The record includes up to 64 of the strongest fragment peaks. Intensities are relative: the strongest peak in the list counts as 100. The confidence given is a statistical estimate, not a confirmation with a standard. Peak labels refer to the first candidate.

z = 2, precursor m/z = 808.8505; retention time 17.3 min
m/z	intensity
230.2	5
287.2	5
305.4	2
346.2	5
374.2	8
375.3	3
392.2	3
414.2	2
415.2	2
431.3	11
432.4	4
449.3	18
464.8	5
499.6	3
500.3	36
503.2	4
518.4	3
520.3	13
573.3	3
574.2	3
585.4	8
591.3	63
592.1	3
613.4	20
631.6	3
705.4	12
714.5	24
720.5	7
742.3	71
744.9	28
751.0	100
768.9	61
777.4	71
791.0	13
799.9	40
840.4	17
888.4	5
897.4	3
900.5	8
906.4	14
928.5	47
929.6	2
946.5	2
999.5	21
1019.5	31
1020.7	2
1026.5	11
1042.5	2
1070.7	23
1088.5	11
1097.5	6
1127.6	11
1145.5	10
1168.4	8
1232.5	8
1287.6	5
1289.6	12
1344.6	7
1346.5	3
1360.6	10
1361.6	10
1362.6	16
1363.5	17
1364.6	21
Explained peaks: 392.2 (y3 +C[Carbamidomethyl]GR); 449.3 (y4 +G); 520.3 (y5 +A); 591.3 (y6 +A); 777.4 (y8 +GE); 906.4 (y9 +E); 1019.5 (y10 +L); 287.2 (b1 +[TMT6plex]-G); 374.2 (b2 +S); 431.3 (b3 +G); 840.4 (b6 +S[Phospho]LE); 897.4 (b7 +G); 1026.5 (b8 +E); 1097.5 (b9 +A); 503.2 (y5-NH3); 888.4 (y9-H2O); 1088.5 (y11-H3PO4); 1145.5 (y12-H3PO4); 1232.5 (y13-H3PO4); 500.3 (b4-H3PO4); 613.4 (b5-H3PO4); 742.3 (b6-H3PO4); 928.5 (b8-H3PO4); 999.5 (b9-H3PO4); 1127.6 (b11-H3PO4); 1287.6 (b12-H3PO4); 1344.6 (b13-H3PO4); 346.2 (a2); 799.9 (precursor-H2O++); 432.4 (b3 isotope); 929.6 (b8-H3PO4 isotope); 1020.7 (y10 isotope)
Best match: [TMT6plex]-GSGS[Phospho]LEGEAAGC[Carbamidomethyl]GR
Probability correct: 0.98
Other candidates: none close
Modified residues: a TMT 6/10/11-plex tag on the N-terminus, phosphorylation on S4 and carbamidomethylation on C12
Molecular formula: C57[13C]4H103N19[15N]O27PS
Error: +0.0 ppm
Explained intensity: 58%
Observed mass: 1615.686 Da
Order not fixed by the main ion series: C12-R14

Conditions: The specimen is from Homo sapiens. Recorded for this sample: strain: ALL-5 primary acute lymphoblastic leukemia cells; material: cells (G1 phase, elutriated); health: acute lymphoblastic leukemia; medium: Iscove's Modified Dulbecco's Medium with supplements; extract: phosphopeptide enriched (TiO2 and Fe-NTA). Protease: trypsin. Measurements were performed with Orbitrap Fusion Lumos as the instrument. Fragment masses are of low resolution, good to about 0.5 m/z.